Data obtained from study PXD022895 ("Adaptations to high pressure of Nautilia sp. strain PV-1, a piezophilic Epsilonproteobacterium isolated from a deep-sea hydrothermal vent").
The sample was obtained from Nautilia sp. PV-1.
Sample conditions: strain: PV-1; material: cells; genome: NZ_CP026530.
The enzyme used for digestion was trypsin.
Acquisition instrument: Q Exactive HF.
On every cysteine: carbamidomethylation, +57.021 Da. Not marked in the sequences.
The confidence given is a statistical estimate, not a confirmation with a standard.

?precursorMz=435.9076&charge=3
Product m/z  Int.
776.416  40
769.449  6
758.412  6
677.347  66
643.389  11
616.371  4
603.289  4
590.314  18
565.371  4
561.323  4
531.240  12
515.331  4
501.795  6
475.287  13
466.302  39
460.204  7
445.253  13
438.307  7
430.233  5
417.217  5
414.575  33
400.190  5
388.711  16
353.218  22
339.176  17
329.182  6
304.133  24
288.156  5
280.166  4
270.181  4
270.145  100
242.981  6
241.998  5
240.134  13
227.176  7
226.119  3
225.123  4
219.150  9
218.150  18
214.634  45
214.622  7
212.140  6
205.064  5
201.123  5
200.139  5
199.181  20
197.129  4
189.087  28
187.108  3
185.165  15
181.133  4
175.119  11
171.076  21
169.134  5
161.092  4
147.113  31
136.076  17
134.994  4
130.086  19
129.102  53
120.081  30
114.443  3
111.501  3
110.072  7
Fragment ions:
147.113: y1 +K
218.150: y2 +A
475.287: y4 +KE
590.314: y5 +D
677.347: y6 +S
339.176: y6 2+
776.416: y7 +V
388.711: y7 2+
445.253: y8 2+ +L
501.795: y9 2+ +L
205.064: b2 +M(+15.99)G
304.133: b3 +V
417.217: b4 +L
129.102: y1-H2O
130.086: y1-NH3
200.139: y2-H2O
201.123: y2-NH3
329.182: y3-H2O
240.134: b3-CH4SO
353.218: b4-CH4SO
466.302: b5-CH4SO
565.371: b6-CH4SO
414.575: parent-CH4SO 3+
430.233: parent-NH3 3+
270.181: int GVL
460.204: int SDKE
Putative IDs: {"M(+15.99)GVLLVSDKEAK": "99%"}
PTMs: oxidation on M1
Chemical formula: C56H100N14O19S
Calculated mass: 1304.7010 Da
Precursor error: -0.0 ppm
Intensity explained: 52%
Cleavages seen: 9 of 11
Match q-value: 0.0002
Protein: Formate-dependent phosphoribosylglycinamide formyltransferase (purT, B9L865)